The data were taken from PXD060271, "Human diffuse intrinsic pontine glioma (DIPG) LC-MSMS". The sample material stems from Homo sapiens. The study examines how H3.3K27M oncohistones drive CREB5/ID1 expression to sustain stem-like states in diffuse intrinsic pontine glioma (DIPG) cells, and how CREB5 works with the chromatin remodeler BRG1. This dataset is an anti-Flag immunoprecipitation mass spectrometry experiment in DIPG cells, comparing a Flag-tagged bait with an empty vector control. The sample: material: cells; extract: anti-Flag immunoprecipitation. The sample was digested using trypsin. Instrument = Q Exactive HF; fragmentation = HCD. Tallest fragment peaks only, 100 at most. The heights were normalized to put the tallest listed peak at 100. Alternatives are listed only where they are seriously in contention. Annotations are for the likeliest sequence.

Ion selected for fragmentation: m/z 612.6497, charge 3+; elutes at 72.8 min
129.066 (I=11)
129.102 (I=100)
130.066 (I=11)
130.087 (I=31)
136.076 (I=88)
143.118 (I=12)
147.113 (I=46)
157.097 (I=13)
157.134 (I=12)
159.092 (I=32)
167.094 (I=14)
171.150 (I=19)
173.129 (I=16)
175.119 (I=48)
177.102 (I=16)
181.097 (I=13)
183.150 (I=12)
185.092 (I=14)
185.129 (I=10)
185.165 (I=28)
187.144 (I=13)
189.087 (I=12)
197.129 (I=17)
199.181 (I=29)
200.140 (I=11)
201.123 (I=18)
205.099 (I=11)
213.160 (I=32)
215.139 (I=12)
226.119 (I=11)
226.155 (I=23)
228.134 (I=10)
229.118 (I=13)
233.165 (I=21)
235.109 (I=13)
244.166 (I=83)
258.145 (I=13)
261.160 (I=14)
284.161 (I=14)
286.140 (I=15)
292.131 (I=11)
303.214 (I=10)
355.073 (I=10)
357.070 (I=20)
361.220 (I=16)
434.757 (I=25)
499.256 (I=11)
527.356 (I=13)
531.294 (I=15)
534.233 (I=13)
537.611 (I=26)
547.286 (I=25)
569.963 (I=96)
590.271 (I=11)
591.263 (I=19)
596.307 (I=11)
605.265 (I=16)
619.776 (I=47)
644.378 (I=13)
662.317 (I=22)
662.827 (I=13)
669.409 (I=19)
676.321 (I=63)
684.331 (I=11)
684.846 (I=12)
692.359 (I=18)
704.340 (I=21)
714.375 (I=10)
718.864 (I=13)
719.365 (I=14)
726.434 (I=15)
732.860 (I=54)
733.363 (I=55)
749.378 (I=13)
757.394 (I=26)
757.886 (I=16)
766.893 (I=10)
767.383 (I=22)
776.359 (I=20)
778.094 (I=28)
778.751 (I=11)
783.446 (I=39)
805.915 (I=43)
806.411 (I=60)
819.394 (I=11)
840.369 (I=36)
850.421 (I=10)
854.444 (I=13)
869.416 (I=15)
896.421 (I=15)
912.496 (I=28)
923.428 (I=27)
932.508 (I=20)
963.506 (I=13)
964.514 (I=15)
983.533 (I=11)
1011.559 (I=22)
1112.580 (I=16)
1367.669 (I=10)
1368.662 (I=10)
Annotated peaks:
129.07 → b2
129.10 → y1-H2O
130.09 → y1-NH3
147.11 → y1
226.12 → b3
226.16 → y2-H2O
244.17 → y2
361.22 → y6^2
434.76 → y7^2
527.36 → y5
537.61 → y14^3
569.96 → y15^3
757.39 → y13^2
805.92 → y14^2
806.41 → y14^2+i
854.44 → y15^2
983.53 → y8
1112.58 → y9
Call: GAPPSSNIEDFH(+57.02)GLLPK - 75%
Measured neutral mass: 1834.927 Da